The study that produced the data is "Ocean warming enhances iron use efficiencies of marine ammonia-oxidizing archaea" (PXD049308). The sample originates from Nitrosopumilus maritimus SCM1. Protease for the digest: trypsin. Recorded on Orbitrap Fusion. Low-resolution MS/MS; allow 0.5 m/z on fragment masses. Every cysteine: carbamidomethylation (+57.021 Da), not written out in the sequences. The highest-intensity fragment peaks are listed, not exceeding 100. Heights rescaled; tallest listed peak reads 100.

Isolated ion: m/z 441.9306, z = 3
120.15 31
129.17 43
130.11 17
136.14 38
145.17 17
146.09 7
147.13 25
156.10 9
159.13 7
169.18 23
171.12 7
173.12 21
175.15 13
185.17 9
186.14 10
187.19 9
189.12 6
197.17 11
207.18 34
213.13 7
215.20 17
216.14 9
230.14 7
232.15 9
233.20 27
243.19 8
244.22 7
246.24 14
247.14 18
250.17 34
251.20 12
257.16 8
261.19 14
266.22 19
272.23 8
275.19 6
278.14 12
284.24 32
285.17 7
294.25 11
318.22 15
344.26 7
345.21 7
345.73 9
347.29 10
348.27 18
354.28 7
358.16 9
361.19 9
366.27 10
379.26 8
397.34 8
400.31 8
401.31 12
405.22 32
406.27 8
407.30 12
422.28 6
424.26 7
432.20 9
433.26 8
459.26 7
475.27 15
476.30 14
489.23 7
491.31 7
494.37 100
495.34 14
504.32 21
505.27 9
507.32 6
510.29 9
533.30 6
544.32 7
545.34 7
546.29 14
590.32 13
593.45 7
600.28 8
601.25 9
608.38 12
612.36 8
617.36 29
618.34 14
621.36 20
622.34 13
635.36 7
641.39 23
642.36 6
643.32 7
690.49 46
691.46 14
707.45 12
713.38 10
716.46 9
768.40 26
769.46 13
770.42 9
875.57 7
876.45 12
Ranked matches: {"KGVHSVVIVSGGGK": "very strong, 99%"}
Modifications: none
Monoisotopic mass: 1322.7670 Da
Mass error: +2.2 ppm
Bonds covered: 9 of 13
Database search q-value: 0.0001
Protein: 3-hydroxypropionate--CoA ligase [ADP-forming] (Nmar_1309, A9A2G6)
Position in protein: 335-348
Observed mass: 1322.770 Da
Residues whose order the peaks leave open: K1-G2, V3-H4, S5-V6
Labelled peaks:
129.17 → y(1)-H2O
405.22 → y(5)
617.36 → y(7)
147.13 → y(1)
504.32 → y(6)
318.22 → y(4)
618.34 → y(7) M+1
261.19 → y(3)
590.32 → b(6)-H2O
707.45 → b(7)
608.38 → b(6)
186.14 → b(2)
505.27 → y(6) M+1
716.46 → y(8)
243.19 → y(3)-H2O
406.27 → y(5) M+1
257.16 → a(3)
354.28 → b(7)++
491.31 → b(5)-H2O
422.28 → b(4)